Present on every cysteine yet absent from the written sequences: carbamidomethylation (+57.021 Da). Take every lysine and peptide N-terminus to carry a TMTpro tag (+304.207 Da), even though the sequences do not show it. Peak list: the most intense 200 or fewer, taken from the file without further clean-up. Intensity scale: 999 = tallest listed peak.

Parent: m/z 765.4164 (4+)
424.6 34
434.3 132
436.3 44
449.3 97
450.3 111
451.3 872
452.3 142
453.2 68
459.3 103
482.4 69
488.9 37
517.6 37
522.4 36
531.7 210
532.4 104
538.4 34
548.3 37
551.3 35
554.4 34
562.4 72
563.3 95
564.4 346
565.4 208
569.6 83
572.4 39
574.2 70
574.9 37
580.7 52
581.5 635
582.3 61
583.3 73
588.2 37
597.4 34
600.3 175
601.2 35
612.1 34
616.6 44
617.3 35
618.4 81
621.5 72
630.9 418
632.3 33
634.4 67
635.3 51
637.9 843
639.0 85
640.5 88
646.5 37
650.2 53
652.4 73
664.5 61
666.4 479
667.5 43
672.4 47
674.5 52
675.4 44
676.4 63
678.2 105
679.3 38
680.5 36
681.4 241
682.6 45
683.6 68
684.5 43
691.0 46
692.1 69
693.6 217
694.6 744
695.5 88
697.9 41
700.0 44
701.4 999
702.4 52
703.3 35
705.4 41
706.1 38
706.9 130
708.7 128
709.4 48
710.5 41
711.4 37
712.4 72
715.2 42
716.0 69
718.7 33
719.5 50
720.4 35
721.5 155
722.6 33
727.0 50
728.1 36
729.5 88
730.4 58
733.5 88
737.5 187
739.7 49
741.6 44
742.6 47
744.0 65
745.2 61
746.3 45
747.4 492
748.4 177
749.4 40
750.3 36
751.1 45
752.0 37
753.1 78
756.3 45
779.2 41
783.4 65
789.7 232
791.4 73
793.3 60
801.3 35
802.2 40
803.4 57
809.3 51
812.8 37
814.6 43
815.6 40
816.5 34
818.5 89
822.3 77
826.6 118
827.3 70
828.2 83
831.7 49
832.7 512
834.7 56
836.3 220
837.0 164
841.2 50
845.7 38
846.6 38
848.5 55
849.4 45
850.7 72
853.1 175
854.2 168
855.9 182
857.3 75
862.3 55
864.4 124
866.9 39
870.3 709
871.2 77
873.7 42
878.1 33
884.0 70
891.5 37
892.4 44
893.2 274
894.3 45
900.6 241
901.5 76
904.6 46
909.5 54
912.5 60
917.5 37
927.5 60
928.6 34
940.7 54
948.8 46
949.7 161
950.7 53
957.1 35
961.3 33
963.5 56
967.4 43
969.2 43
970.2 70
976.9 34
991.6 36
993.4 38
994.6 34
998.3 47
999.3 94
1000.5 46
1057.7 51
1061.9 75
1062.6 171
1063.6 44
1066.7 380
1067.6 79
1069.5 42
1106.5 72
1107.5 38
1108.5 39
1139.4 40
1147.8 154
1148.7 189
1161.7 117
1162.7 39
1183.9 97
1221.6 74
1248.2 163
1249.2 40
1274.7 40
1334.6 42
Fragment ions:
451.3  y1
564.4  y2
693.6  y3
927.5  y5
678.2  y9++
721.5  y10++
836.3  y12++
893.2  y13++
949.7  y14++
999.3  y15++
434.3  b1
701.4  b4
848.5  b5
963.5  b6
1062.6  b7
1161.7  b8
581.5  b8++
637.9  b9++
694.6  b10++
853.1  b13++
1066.7  b17++
1183.9  b19++
1248.2  b20++
900.6  b14-H2O++
452.3  y1 M+1
702.4  b4 M+1
928.6  y5 M+1
1063.6  b7 M+1
1162.7  b8 M+1
Top candidate: EPGLFDVVIIN[Deamidated]DSLDQAYAELK (95%)
Modifications: deamidation on N11; Formula: C127[13C]14H222N26[15N]4O44; Theoretical neutral mass: 3057.6407 Da; Bonds covered: 14 of 21; Protein's organism: Homo sapiens; Residues the ladder does not order: P2-L4, N11-D12, L14-A17, Y18-A19

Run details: This sample is of Homo sapiens origin. Conditions of this sample: material: retina (macular punch inferior to fovea); mixed in multiplex: post-mortem interval 12 h and 18 h, 7 donors; fraction: high pH fraction 25% acetonitrile. The digesting enzyme was trypsin. Instrument: Orbitrap Eclipse (fragmentation by CID). Fragments were measured at unit resolution, so match them within 0.5 m/z.